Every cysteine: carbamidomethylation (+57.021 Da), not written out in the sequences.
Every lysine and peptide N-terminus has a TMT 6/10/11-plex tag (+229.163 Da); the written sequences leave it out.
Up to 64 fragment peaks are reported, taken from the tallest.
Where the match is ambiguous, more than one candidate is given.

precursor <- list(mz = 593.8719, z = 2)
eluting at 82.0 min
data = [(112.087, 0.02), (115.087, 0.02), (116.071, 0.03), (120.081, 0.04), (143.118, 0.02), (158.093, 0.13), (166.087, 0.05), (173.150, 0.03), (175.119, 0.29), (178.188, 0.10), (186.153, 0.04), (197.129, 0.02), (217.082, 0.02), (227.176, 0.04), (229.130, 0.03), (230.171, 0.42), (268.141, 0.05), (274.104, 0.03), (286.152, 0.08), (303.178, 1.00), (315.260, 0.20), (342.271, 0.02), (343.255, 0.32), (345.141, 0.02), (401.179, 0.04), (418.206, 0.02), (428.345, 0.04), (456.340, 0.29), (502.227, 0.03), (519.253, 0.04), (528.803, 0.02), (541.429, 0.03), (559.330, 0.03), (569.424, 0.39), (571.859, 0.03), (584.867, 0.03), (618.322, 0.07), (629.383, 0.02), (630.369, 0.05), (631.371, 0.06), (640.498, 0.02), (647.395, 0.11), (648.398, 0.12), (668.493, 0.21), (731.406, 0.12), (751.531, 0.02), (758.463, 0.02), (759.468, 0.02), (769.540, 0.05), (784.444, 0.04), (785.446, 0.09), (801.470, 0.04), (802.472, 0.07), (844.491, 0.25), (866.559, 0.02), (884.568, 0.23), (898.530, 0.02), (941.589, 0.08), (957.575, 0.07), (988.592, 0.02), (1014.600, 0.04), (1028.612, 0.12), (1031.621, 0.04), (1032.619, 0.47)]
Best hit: ILLVTDGAR
Match confidence: 99%
Modifications: only the fixed ones
Elemental formula: C50[13C]4H96N13[15N]O15
Precursor mass error: +0.7 ppm
Bonds covered: 8 of 8
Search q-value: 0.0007
Source protein: Laminin subunit alpha-5 (LAMA5, O15230)
Location: 3437-3445
Organism: Homo sapiens
Stretches of unproven order: none
Explained peaks: 112.087 -> imm. R-NH3, 158.093 -> y1-NH3, 175.119 -> y1, 217.082 -> TD internal, 227.176 -> LL internal, 229.130 -> y2-NH3, 230.171 -> tag ion, 274.104 -> TDG internal, 286.152 -> y3-NH3, 303.178 -> y3, 315.260 -> a1, 343.255 -> b1, 345.141 -> TDGA internal, 401.179 -> y4-NH3, 418.206 -> y4, 428.345 -> a2, 456.340 -> b2, 502.227 -> y5-NH3, 519.253 -> y5, 541.429 -> a3, 569.424 -> b3, 584.867 -> precursor-H2O 2+, 618.322 -> y6, 640.498 -> a4, 668.493 -> b4, 731.406 -> y7, 751.531 -> b5-H2O, 769.540 -> b5, 844.491 -> y8, 866.559 -> b6-H2O, 884.568 -> b6, 941.589 -> b7

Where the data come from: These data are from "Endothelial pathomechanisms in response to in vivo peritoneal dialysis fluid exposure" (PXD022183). The sample was obtained from Homo sapiens. Cleaved with trypsin. Spectra from Q Exactive, fragmentation method HCD.